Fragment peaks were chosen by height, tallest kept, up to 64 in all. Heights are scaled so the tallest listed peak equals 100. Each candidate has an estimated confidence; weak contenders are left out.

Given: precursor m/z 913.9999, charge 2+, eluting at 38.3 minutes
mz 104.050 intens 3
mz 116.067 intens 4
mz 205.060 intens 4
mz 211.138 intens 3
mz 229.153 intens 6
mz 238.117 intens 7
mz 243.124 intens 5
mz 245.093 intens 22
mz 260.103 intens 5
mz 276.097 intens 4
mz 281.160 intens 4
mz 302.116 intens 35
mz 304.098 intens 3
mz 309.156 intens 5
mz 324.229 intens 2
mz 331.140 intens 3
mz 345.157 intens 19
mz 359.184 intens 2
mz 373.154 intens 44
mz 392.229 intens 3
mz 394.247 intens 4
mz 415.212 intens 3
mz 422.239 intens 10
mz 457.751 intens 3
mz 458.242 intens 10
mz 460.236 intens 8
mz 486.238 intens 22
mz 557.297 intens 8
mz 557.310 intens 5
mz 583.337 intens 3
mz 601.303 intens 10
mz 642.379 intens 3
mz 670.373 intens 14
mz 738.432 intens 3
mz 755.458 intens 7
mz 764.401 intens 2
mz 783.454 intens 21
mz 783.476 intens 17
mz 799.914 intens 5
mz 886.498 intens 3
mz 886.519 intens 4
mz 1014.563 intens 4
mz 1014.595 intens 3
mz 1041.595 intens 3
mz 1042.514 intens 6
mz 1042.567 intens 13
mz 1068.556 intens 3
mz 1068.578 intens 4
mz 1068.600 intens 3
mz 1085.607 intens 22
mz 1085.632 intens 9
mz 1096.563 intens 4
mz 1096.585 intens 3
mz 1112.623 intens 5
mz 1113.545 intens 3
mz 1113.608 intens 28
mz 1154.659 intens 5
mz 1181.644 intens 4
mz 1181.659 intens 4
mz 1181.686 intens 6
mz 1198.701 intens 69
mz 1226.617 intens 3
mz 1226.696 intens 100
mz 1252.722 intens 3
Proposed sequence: RMATPLLMQALPM[Oxidation]GALP (confidence 99%)
Formula: C80H139N21O21S3 | Calculated monoisotopic mass: 1825.9617 Da | Explained intensity: 58% | Observed mass: 1825.985 Da | Order taken from the database: R1-A3, P12-G14
Identified fragments:
mz 104.050 intens 3 <immonium M>
mz 116.067 intens 4 <y1+>
mz 205.060 intens 4 <unknown>
mz 211.138 intens 3 <unknown>
mz 229.153 intens 6 <y2+>
mz 238.117 intens 7 <unknown>
mz 243.124 intens 5 <unknown>
mz 245.093 intens 22 <unknown>
mz 260.103 intens 5 <unknown>
mz 276.097 intens 4 <internal M[Oxidation]GA>
mz 281.160 intens 4 <unknown>
mz 302.116 intens 35 <internal PM[Oxidation]G>
mz 304.098 intens 3 <unknown>
mz 309.156 intens 5 <unknown>
mz 324.229 intens 2 <internal PLL>
mz 331.140 intens 3 <internal MQA>
mz 345.157 intens 19 <unknown>
mz 359.184 intens 2 <b3+>
mz 373.154 intens 44 <internal PM[Oxidation]GA>
mz 392.229 intens 3 <unknown>
mz 394.247 intens 4 <unknown>
mz 415.212 intens 3 <unknown>
mz 422.239 intens 10 <unknown>
mz 457.751 intens 3 <b8++>
mz 458.242 intens 10 <unknown>
mz 460.236 intens 8 <b4+>
mz 486.238 intens 22 <internal PM[Oxidation]GAL>
mz 557.297 intens 8 <b5+>
mz 557.310 intens 5 <unknown>
mz 583.337 intens 3 <internal PLLMQ>
mz 601.303 intens 10 <y6+>
mz 642.379 intens 3 <a6+>
mz 670.373 intens 14 <b6+>
mz 738.432 intens 3 <unknown>
mz 755.458 intens 7 <a7+>
mz 764.401 intens 2 <b14++>
mz 783.454 intens 21 <b7+>
mz 783.476 intens 17 <unknown>
mz 799.914 intens 5 <b15++>
mz 886.498 intens 3 <unknown>
mz 886.519 intens 4 <unknown>
mz 1014.563 intens 4 <a9+>
mz 1014.595 intens 3 <unknown>
mz 1041.595 intens 3 <unknown>
mz 1042.514 intens 6 <unknown>
mz 1042.567 intens 13 <b9+>
mz 1068.556 intens 3 <unknown>
mz 1068.578 intens 4 <unknown>
mz 1068.600 intens 3 <unknown>
mz 1085.607 intens 22 <a10+>
mz 1085.632 intens 9 <unknown>
mz 1096.563 intens 4 <b10-NH3+>
mz 1096.585 intens 3 <unknown>
mz 1112.623 intens 5 <unknown>
mz 1113.545 intens 3 <unknown>
mz 1113.608 intens 28 <b10+>
mz 1154.659 intens 5 <unknown>
mz 1181.644 intens 4 <unknown>
mz 1181.659 intens 4 <unknown>
mz 1181.686 intens 6 <unknown>
mz 1198.701 intens 69 <unknown>
mz 1226.617 intens 3 <unknown>
mz 1226.696 intens 100 <b11+>
mz 1252.722 intens 3 <unknown>

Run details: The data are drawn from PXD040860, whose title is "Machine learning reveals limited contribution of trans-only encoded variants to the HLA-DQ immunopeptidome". Species: Homo sapiens. The peptides under study were measured in the absence of a protease digestion step. Instrument | TripleTOF 5600.